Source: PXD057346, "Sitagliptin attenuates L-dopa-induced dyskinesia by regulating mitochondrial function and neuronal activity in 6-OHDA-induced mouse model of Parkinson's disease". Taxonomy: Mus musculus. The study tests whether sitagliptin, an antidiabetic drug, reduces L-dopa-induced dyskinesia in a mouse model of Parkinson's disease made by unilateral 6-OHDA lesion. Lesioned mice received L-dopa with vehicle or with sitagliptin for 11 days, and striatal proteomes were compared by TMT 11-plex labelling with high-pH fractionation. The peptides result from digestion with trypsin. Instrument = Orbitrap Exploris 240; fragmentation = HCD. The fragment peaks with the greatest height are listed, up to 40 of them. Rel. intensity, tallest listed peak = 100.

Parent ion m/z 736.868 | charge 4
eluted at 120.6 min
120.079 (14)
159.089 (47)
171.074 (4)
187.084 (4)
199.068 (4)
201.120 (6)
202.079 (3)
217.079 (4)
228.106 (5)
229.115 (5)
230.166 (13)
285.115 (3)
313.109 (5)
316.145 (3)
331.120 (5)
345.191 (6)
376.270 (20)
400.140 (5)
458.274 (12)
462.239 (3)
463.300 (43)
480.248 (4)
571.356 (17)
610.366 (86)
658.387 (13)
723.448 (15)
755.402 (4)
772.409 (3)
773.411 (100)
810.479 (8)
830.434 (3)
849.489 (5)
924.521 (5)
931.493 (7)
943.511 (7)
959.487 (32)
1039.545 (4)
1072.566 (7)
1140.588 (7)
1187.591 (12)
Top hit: (tmt)-DLLSDWLDSTGGSEVTDNSIFSK(tmt)
Reliability: 99%
Modified residues: a TMT 6/10/11-plex tag on the N-terminus and a TMT 6/10/11-plex tag on K23
Calculated monoisotopic mass: 2943.4755 Da
Share of listed intensity explained: 92%
Cleavages seen: 16 of 22
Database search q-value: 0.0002
Source protein: Cysteine--tRNA ligase, cytoplasmic (Cars1, Q9ER72)
Residues: 275-297
Precursor neutral mass: 2943.443 Da
Peaks accounted for: [(773.411, "b5"), (610.366, "y3"), (159.089, "imm W"), (463.300, "y2"), (959.487, "b6"), (376.270, "y1"), (571.356, "b3"), (723.448, "y4"), (120.079, "imm F"), (658.387, "b4"), (230.166, "tag ion"), (1187.591, "b8"), (458.274, "b2"), (810.479, "y5"), (1072.566, "b7"), (1140.588, "y8"), (931.493, "a6"), (345.191, "b1"), (201.120, "internal LS"), (313.109, "internal TDN-H2O"), (331.120, "internal TDN"), (229.115, "internal LD"), (924.521, "y6"), (1039.545, "y7"), (199.068, "internal SE-H2O"), (217.079, "internal SE"), (755.402, "b5-H2O"), (202.079, "internal NS"), (316.145, "internal LSD")]